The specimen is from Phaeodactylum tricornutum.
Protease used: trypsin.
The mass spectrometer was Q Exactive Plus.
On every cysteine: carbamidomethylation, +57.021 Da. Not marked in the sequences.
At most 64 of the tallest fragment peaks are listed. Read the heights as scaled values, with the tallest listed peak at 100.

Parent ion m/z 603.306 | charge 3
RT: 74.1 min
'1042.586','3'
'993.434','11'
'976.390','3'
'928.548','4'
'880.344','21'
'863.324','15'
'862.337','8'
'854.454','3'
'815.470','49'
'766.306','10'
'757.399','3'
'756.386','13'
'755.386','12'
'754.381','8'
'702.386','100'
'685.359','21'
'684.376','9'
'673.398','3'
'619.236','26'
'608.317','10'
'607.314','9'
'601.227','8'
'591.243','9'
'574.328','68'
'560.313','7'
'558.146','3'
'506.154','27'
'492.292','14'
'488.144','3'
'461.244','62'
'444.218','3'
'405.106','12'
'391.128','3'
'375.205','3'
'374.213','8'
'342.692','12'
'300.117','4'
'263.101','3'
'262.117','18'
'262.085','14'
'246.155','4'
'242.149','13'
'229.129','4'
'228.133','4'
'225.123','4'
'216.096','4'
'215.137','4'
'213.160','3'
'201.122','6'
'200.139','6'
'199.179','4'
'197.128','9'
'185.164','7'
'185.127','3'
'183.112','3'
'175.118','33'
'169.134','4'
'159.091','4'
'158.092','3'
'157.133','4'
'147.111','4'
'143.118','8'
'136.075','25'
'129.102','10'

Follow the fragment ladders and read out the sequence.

Neutral precursor mass: 1806.896 Da, from m/z 603.306 at charge 3+.

y series, C-terminal residue first, counted from water plus a proton (19.018):
y1 175.118: +156.100 = R
y2 246.155: +71.037 = A
y3 374.213: +128.058 = Q
y4 461.244: +87.031 = S
y5 574.328: +113.084 = L/I
y6 702.386: +128.058 = Q
y7 815.470: +113.084 = L/I
y8 928.548: +113.078 = L/I
y9 1042.586: +114.038 = N
What remains between the final y ion and the whole peptide (MH+)? 765.32 = unidentified residues

Reading from the N-terminal end, the b series starts at a proton (1.007):
b2 262.085: +261.078 = tentatively C(+57.02) + T, or M(+15.99) + N, order unknown
b3 391.128: +129.043 = E
b4 506.154: +115.026 = D
b5 619.236: +113.082 = L/I
b6 766.306: +147.070 = F
b7 880.344: +114.038 = N
b8 993.434: +113.090 = L/I

These steps get as far as <gap 261.078>EDLFNLLQLSQAR, leaving the gaps open. I and L are not distinguished.

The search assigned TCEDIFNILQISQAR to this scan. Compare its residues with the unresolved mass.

261.078 Da is TC[Carbamidomethyl], whose residues add up to 261.078.
The whole peptide comes to 1806.893 Da, against 1806.896 measured.

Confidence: secure, 99%
Peak identities: y6 at 702.386, y5 at 574.328, y4 at 461.244, y7 at 815.470, y1 at 175.118, b4 at 506.154, b5 at 619.236, y6-NH3 at 685.359, b7 at 880.344, int(FN) at 262.117, b7-NH3 at 863.324, b2 at 262.085, int(LQ) at 242.149, int(CED) at 405.106, y6-H2O^2 at 342.692, b8 at 993.434, b6 at 766.306, y6-H2O at 684.376, a5 at 591.243, b7-H2O at 862.337, y3 at 374.213, b5-H2O at 601.227, int(IS) at 201.122, int(NI-CO) at 200.139, int(SQ) at 216.096, y2-NH3 at 229.129, y2 at 246.155, y8 at 928.548, int(NI) at 228.133, b3 at 391.128, y9 at 1042.586, b4-H2O at 488.144, y4-NH3 at 444.218, y1-NH3 at 158.092, int(IS-H2O) at 183.112